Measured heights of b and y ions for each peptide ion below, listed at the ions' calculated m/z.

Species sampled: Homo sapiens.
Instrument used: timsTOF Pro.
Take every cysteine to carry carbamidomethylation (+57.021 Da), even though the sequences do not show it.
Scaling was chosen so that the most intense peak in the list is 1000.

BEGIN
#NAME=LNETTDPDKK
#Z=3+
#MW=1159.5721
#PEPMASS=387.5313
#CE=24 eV
#m/z	relative abundance	assignment
275.208	327	y(2)
390.235	400	y(3)
458.225	400	b(4)
487.287	1000	y(4)
524.251	527	y(9)++
602.314	618	y(5)
703.362	409	y(6)
804.410	200	y(7)
933.452	309	y(8)
END

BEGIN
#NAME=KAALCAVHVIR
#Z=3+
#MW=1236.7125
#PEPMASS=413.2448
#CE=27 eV
#m/z	relative abundance	assignment
262.669	581	y(4)++
288.203	258	y(2)
384.261	409	b(4)
387.271	581	y(3)
484.279	688	y(8)++
524.330	828	y(4)
623.399	785	y(5)
694.436	527	y(6)
854.466	1000	y(7)
950.524	409	b(9)
967.551	613	y(8)
END

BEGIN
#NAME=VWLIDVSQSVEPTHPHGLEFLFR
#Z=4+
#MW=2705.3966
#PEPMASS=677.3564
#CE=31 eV
#m/z	relative abundance	assignment
286.155	584	b(2)
322.187	265	y(2)
356.195	355	y(5)++
399.239	1000	b(3)
435.271	223	y(3)
441.248	319	y(7)++
509.777	223	y(8)++
512.323	126	b(4)
558.303	72	y(9)++
582.340	72	y(4)
626.833	452	y(10)++
627.350	464	b(5)
677.357	259	y(11)++
711.382	175	y(5)
725.883	560	y(12)++
726.419	163	b(6)
790.404	199	y(13)++
813.451	151	b(7)
824.466	361	y(6)
839.939	410	y(14)++
881.488	133	y(7)
883.455	572	y(15)++
947.484	217	y(16)++
991.000	133	y(17)++
1018.547	133	y(8)
1028.541	139	b(9)
1040.534	289	y(18)++
1098.048	319	y(19)++
1115.600	331	y(9)
1450.759	247	y(12)
END

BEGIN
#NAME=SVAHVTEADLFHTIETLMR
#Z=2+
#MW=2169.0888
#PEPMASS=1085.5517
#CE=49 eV
#m/z	relative abundance	assignment
395.204	914	b(4)
419.243	143	y(3)
494.272	1000	b(5)
520.291	286	y(4)
595.320	829	b(6)
649.334	229	y(5)
724.362	386	b(7)
762.418	729	y(6)
795.400	400	b(8)
863.466	714	y(7)
910.427	143	b(9)
1000.524	786	y(8)
1147.593	428	y(9)
1260.677	314	y(10)
1375.704	586	y(11)
1676.831	200	y(14)
END